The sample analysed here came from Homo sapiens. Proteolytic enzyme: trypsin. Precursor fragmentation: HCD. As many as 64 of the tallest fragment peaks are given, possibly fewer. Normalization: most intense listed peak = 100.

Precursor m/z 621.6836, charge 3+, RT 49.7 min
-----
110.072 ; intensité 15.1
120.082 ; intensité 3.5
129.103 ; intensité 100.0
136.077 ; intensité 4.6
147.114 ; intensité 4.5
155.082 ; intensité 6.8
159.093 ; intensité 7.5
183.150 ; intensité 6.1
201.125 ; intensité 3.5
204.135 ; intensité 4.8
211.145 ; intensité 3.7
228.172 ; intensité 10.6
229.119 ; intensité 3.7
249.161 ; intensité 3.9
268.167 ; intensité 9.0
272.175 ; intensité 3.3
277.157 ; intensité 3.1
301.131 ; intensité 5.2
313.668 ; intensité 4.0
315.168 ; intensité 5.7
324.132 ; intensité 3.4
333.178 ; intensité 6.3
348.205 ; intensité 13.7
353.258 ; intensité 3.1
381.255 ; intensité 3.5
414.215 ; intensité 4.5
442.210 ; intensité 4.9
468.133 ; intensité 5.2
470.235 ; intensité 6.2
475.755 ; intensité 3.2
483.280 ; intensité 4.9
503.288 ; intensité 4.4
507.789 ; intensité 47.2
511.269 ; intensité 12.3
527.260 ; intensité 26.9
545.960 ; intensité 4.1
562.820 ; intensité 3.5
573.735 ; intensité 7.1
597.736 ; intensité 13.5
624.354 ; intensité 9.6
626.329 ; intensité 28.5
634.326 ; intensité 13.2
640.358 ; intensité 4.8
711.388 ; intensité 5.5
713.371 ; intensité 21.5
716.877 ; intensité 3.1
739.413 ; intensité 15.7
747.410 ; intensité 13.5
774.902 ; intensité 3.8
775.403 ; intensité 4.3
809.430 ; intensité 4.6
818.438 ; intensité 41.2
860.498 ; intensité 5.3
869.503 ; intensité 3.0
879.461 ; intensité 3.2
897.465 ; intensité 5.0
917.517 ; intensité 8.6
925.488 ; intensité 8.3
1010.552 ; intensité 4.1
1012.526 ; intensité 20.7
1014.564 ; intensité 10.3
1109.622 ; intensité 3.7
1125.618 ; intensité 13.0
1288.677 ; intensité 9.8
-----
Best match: VKPLHYISWLVGHEGK
P(correct): 99%
Modifications: none
Formula: C89H135N23O21
Precursor mass error: +4.7 ppm
Intensity explained: 67%
From protein: Nardilysin (NRDC, O43847)
Protein's organism: Homo sapiens
Precursor neutral mass: 1862.029 Da
Stretches of unproven order: V1-K2, P3-L4
Assigned peaks: 110.072 [imm H], 129.103 [y1-H2O], 136.077 [imm Y], 147.114 [y1], 159.093 [imm W], 201.125 [int. IS], 204.135 [y2], 211.145 [b2-NH3], 228.172 [b2], 249.161 [int. YI-CO], 277.157 [int. YI], 301.131 [int. HY], 313.668 [y6 2+], 315.168 [y3-H2O], 324.132 [int. GHE], 333.178 [y3], 348.205 [int. PLH], 414.215 [int. LHY], 470.235 [y4], 511.269 [int. PLHY], 527.260 [y5], 545.960 [y14 3+], 562.820 [b9 2+], 624.354 [int. PLHYI], 626.329 [y6], 711.388 [int. PLHYIS], 713.371 [y12 2+], 739.413 [y7], 809.430 [y14-H2O 2+], 818.438 [y14 2+], 925.488 [y8], 1012.526 [y9], 1125.618 [y10], 1288.677 [y11]